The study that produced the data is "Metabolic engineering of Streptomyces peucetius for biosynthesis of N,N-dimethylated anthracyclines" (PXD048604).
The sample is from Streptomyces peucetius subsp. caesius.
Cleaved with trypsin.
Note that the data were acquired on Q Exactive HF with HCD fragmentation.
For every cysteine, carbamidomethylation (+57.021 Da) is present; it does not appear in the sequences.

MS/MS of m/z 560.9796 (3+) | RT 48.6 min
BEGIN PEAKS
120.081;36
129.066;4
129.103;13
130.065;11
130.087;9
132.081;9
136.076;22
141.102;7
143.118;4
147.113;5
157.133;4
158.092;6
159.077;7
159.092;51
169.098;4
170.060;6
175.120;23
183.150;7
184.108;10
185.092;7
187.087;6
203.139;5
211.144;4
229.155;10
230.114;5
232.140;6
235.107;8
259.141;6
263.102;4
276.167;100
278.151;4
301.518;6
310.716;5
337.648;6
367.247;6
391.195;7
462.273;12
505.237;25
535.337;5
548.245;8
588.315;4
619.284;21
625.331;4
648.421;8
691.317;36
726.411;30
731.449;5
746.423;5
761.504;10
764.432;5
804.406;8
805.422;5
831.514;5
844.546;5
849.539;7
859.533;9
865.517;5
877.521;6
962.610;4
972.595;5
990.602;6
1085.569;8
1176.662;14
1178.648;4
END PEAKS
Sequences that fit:
* AGTPLRPALLWNDTR - confident, 99%
Calculated monoisotopic mass: 1679.9107 Da
Precursor mass error: +3.7 ppm
Cleavages seen: 10 of 14
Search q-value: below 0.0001
Neutral mass: 1679.917 Da
Peak annotations: 129.066 is b2; 141.102 is int. PA-CO; 158.092 is y1-NH3; 159.077 is int. GT; 159.092 is imm. W; 169.098 is int. PA; 175.120 is y1; 183.150 is int. PL-CO; 211.144 is int. PL; 230.114 is b3; 259.141 is y2-NH3; 276.167 is y2; 337.648 is y5-NH3^2; 367.247 is int. PLR; 391.195 is y3; 505.237 is y4; 535.337 is int. PLRPA; 648.421 is int. PLRPAL; 691.317 is y5; 726.411 is y12^2; 746.423 is b8-H2O; 764.432 is b8; 804.406 is y6; 877.521 is b9; 962.610 is a10; 972.595 is b10-H2O; 990.602 is b10; 1085.569 is y9